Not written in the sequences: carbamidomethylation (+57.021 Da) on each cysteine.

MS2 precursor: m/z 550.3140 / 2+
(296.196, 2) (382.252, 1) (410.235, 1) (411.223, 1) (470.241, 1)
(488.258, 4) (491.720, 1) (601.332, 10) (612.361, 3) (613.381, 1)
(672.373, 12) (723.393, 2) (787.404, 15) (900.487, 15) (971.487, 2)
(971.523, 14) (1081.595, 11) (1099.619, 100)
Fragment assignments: 488.258: y4, 601.332: y5, 672.373: y6, 787.404: y7, 900.487: y8, 971.523: y9, 612.361: b6, 296.196: b3-NH3, 410.235: b4-H2O, 411.223: b4-NH3, 723.393: b7-NH3, 1099.619: precursor
Plausible peptides: {"KALDALQNAR": 0.99}
Modifications: none | Monoisotopic mass: 1098.6146 Da | Error: -1.0 ppm | Intensity explained: 91% | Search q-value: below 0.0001 | Residues whose order the peaks leave open: Q7-R10

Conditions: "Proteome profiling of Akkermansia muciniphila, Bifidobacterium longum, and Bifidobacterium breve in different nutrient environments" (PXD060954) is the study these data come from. Sample organism: Akkermansia muciniphila ATCC BAA-835. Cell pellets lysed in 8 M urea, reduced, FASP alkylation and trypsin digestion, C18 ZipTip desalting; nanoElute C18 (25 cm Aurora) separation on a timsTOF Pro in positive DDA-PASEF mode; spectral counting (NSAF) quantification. Proteolysis was carried out with trypsin. Measured on timsTOF Pro.